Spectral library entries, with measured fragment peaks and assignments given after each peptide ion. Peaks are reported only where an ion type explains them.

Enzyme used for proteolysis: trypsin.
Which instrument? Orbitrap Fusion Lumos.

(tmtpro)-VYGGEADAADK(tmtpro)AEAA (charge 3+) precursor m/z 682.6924
244.093 14 internal GGE
258.109 19 internal GEA
305.214 59 cleaved tag
376.289 26 a1+
404.282 68 b1+
407.156 12 internal YGGE
567.346 59 b2+
619.373 47 internal ADK(tmtpro)
624.367 42 b3+
690.411 19 internal AADK(tmtpro)
748.417 12 internal DK(tmtpro)AE
810.432 100 b5+
843.457 11 b11++
843.956 21 b11++ isotope
881.464 22 b6+
943.483 20 b13++
996.500 35 b7+
P(correct): 99%

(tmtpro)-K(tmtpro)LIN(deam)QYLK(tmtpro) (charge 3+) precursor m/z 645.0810
305.214 39 cleaved tag
369.262 13 b1++
425.804 9 b2++
451.320 100 y1+
482.346 10 b3++
539.858 35 b4++
564.404 14 y2+
603.889 14 b5++
741.963 11 b7++
970.552 13 y5+
P(correct): 98%